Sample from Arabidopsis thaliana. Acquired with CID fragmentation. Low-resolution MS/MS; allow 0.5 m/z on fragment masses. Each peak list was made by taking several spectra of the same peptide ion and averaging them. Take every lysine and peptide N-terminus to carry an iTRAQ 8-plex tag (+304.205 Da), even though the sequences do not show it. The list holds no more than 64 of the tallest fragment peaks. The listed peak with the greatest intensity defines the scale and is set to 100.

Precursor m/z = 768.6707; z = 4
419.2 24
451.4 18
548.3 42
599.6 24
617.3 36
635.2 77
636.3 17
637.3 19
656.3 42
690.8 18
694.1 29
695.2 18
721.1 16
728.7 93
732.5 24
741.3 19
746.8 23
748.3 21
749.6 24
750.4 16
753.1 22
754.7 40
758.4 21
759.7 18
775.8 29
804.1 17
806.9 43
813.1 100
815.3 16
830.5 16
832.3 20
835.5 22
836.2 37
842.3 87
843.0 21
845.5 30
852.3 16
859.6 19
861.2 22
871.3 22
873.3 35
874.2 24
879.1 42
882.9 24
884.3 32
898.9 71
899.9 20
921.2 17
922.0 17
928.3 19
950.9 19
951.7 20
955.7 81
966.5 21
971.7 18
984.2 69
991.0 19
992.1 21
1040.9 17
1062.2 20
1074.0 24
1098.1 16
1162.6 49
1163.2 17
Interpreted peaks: y3 +EDR at 419.2, y4 +E at 548.3, y5 +S at 635.2, y6 +L at 748.3, y10 at 1162.6, b6 2+ at 694.1, b8 2+ +II at 806.9, b10 2+ +AI at 898.9, b11 2+ +L at 955.7, b12 2+ +G at 984.2, b13 2+ +L at 1040.9, y5 M+1 at 636.3
Putative peptide: YKELQ(+0.98)DIIAILGLDELSEEDR, 99%
Formula: C122[13C]14H223N31[15N]2O46
Protein: ATP synthase subunit beta, chloroplastic (atpB, P19366)
Protein positions: 398-418
Order not fixed by the main ion series: Y1-D6, A9-I10, D14-E15, E19-R21